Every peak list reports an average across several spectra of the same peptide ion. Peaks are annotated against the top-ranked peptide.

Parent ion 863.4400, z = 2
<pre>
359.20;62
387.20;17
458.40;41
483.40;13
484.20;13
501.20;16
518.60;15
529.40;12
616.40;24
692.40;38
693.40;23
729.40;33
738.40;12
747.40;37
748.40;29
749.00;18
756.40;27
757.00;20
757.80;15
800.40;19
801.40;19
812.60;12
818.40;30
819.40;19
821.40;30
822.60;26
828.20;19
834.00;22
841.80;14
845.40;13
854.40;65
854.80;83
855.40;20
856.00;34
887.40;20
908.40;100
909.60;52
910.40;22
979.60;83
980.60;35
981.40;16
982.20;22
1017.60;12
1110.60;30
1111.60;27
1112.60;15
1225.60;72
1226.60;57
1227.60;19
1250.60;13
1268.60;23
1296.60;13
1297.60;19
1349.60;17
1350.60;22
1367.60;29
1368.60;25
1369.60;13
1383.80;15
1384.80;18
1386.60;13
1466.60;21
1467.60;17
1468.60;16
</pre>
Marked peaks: y_8 at 908.40; y_9 at 979.60; precursor-18^2 at 854.80; y_11 at 1225.60; y_3 at 359.20; y_11 M+1 at 1226.60; y_8 M+1 at 909.60; y_4 at 458.40; y_6 at 692.40; b_7 at 747.40; y_9 M+1 at 980.60; b_7-18 at 729.40; b_8 at 818.40; y_10 at 1110.60; y_7 at 821.40; b_13 at 1367.60; y_14^2 at 756.40; b_13 M+1 at 1368.60; b_6 at 616.40; b_12 at 1268.60; b_13-17 at 1350.60; b_14 at 1466.60; b_9-18 at 887.40; b_8-17 at 801.40; b_8-18 at 800.40; b_8 M+1 at 819.40; b_14 M+1 at 1467.60; b_13-18 at 1349.60; b_5 at 501.20; y_13 at 1383.80; y_12 at 1296.60; b_12-18 at 1250.60; y_5 at 529.40
Peptide call: LTQSADMASEYAVVLK [0.99]
Mods: none
Elemental formula: C75H124N18O26S
Bonds covered: 13 of 15
Order not shown by the fragments: L1-T2, L15-K16

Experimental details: The specimen is from Danio rerio. Ion dissociation was performed by CID. Fragment masses are of low resolution, good to about 0.5 m/z.